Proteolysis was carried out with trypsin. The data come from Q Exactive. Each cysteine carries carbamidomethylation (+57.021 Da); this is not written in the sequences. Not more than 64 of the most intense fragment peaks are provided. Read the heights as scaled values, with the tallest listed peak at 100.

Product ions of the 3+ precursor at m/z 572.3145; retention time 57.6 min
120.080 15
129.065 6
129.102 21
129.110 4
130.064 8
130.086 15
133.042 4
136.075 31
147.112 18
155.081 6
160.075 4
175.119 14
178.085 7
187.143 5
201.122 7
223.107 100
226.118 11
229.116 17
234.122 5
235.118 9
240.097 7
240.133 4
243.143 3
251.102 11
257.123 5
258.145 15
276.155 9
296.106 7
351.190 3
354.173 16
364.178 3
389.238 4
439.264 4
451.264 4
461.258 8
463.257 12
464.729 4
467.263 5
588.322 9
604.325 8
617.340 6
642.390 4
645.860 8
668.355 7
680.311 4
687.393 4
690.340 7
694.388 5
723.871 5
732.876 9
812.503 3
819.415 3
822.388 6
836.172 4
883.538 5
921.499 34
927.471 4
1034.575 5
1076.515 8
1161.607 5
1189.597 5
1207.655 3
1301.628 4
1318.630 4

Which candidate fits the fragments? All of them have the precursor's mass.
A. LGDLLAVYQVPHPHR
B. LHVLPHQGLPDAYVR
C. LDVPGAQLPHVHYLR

Option C, LDVPGAQLPHVHYLR. Matched b and y ions stand at 1 for A, 3 for B and 11 for C.

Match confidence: firm, 99%
Matched peaks:
136.08 → imm. Y
175.12 → y1
201.12 → a2
226.12 → int. PGA
229.12 → b2
257.12 → int. GAQ
354.17 → int. PGAQ
451.26 → y3
461.26 → y7 2+
463.26 → y12 3+
588.32 → y4
617.34 → y10 2+
645.86 → y11 2+
687.39 → y5
694.39 → y12 2+
921.50 → y7
1034.58 → y8